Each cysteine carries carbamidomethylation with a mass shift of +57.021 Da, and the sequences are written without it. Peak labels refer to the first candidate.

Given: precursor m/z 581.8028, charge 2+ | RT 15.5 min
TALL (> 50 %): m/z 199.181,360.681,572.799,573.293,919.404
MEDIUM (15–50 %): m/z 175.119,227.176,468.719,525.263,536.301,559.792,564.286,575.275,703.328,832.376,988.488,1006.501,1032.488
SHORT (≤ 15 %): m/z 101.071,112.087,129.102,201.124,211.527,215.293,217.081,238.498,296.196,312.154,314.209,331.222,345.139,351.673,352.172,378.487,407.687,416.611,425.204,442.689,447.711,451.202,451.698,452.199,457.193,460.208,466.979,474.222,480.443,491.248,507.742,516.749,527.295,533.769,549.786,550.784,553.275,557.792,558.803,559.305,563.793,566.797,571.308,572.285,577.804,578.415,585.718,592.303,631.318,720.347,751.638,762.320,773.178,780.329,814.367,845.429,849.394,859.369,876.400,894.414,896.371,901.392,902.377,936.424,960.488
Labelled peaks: imm. Q = 101.071, imm. R-NH3 = 112.087, y1 = 175.119, a2 = 199.181, int. LS = 201.124, int. SE = 217.081, b2 = 227.176, b3-H2O = 296.196, b3 = 314.209, y2 = 331.222, int. SEQ = 345.139, y5-H2O++ = 351.673, y5-NH3++ = 352.172, y5++ = 360.681, y6++ = 425.204, y7-NH3++ = 460.208, y7++ = 468.719, y3-NH3 = 474.222, y3 = 491.248, y8-NH3++ = 516.749, y8++ = 525.263, b5 = 571.308, p-H2O++ = 572.799, p-NH3++ = 573.293, y4-NH3 = 575.275, y4 = 592.303, y5-NH3 = 703.328, y5 = 720.347, b7-H2O = 814.367, b7 = 832.376, y6 = 849.394, y7-NH3 = 919.404, y7 = 936.424, a8 = 960.488, b8 = 988.488, y8-NH3 = 1032.488
Peptide call: LLSEQTCRR
Posterior probability: 0.99
Modified residues: only the fixed ones; Error: -1.2 ppm; Neutral mass: 1161.591 Da; Residues the ladder does not order: none

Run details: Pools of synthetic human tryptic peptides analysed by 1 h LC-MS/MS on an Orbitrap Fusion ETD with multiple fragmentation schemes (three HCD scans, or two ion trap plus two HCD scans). The sample: run type: standard. Acquired with HCD fragmentation. These are synthetic peptides, not a digest.